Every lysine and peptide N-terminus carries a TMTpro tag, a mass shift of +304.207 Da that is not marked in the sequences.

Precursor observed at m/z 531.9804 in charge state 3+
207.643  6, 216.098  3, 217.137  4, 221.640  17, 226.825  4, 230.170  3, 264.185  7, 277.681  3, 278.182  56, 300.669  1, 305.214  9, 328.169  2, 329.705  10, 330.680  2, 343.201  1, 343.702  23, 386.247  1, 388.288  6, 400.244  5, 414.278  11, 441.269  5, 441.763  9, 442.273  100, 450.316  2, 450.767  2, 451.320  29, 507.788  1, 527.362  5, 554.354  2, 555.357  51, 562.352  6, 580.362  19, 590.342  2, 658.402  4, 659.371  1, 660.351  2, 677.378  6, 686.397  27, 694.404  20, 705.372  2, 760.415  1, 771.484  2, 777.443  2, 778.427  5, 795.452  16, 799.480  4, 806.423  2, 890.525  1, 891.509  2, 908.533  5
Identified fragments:
451.320  y1
580.362  y2
694.404  y3
795.452  y4
908.533  y5
442.273  b1
221.640  b1++
555.357  b2
278.182  b2++
686.397  b3
343.702  b3++
799.480  b4
400.244  b4++
450.767  b5++
507.788  b6++
562.352  y2-H2O
677.378  y3-NH3
777.443  y4-H2O
778.427  y4-NH3
890.525  y5-H2O
891.509  y5-NH3
441.763  b5-H2O++
414.278  a1
527.362  a2
658.402  a3
771.484  a4
216.098  int. TN
305.214  whole tag
Ranking:
  HLMLTNEK: almost certain, 99%
PTMs: only the fixed ones
Theoretical neutral mass: 1592.9205 Da
Matched intensity: 86%
Cleavages seen: 7 of 7
Source protein: Uncharacterized protein (Bd0217, Q6MR80)
Organism: Bdellovibrio bacteriovorus
Neutral mass: 1592.919 Da
Order not fixed by the main ion series: none

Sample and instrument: Sample origin: Bdellovibrio bacteriovorus HD100. Sample conditions: strain: HD100 and K-12 MG1655; material: cell pellet; genotype: wild type; medium: Ca/HEPES buffer. Digestion was done with trypsin. Acquisition instrument: Orbitrap Fusion Lumos.